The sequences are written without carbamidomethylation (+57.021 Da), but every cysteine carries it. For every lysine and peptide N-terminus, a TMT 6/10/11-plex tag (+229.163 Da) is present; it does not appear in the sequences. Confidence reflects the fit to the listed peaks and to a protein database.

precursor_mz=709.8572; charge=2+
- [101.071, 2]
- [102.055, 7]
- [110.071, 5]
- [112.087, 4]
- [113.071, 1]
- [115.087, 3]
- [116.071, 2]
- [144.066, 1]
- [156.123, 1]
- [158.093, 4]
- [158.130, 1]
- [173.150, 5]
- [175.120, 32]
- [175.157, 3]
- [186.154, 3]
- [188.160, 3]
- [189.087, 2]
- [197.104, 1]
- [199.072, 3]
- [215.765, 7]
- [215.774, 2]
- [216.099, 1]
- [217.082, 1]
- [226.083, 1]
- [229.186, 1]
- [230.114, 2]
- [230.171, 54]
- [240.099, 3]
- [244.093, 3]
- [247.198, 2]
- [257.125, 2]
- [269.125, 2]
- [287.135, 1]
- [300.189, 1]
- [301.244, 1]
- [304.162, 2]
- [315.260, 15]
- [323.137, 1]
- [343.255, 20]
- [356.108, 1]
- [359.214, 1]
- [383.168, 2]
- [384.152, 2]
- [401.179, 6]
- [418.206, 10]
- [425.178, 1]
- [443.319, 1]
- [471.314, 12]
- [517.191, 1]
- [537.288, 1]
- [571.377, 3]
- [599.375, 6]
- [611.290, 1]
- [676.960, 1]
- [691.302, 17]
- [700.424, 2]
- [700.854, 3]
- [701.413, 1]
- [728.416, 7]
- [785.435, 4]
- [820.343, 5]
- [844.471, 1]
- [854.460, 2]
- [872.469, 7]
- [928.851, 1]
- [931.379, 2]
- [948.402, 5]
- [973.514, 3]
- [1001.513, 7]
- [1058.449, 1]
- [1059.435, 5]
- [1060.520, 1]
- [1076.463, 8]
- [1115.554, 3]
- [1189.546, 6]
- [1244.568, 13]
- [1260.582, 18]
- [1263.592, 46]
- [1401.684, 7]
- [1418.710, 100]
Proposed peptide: LQQEGSENER 99%
Modifications: only the fixed ones
Calculated monoisotopic mass: 1417.7000 Da
Explained intensity: 68%
Backbone bonds with an ion: 9 of 9
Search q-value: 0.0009
Protein's organism: Homo sapiens
Neutral mass: 1417.700 Da
Stretches of unproven order: none
Peak annotations: 101.071 immonium Q; 102.055 immonium E; 112.087 immonium R-NH3; 158.093 y(1)-NH3; 175.120 y(1); 230.171 whole tag; 287.135 y(2)-NH3; 304.162 y(2); 315.260 a(1); 343.255 b(1); 401.179 y(3)-NH3; 418.206 y(3); 443.319 a(2); 471.314 b(2); 571.377 a(3); 599.375 b(3); 691.302 y(6); 700.424 a(4); 700.854 precursor-H2O^2+; 728.416 b(4); 785.435 b(5); 820.343 y(7); 844.471 a(6); 854.460 b(6)-H2O; 872.469 b(6); 931.379 y(8)-NH3; 948.402 y(8); 973.514 a(7); 1001.513 b(7); 1058.449 y(9)-H2O; 1059.435 y(9)-NH3; 1076.463 y(9); 1115.554 b(8); 1418.710 precursor

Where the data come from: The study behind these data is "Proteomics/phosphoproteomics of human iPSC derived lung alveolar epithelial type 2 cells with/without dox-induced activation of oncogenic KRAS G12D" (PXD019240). This sample is of Homo sapiens origin. Conditions of this sample: strain: iPSC line with NKX2-1 GFP and SFTPC tdTomato reporters; material: iPSC-derived alveolar epithelial type 2 cells; genotype: doxycycline-inducible KRAS G12D in AAVS1; extract: whole proteome; tmt mix: doxycycline vs vehicle. The proteins were cleaved with trypsin. The instrument used was Q Exactive HF-X. These are deconvoluted peaks, so an ion of higher charge, the precursor included, can appear at its 1+ m/z.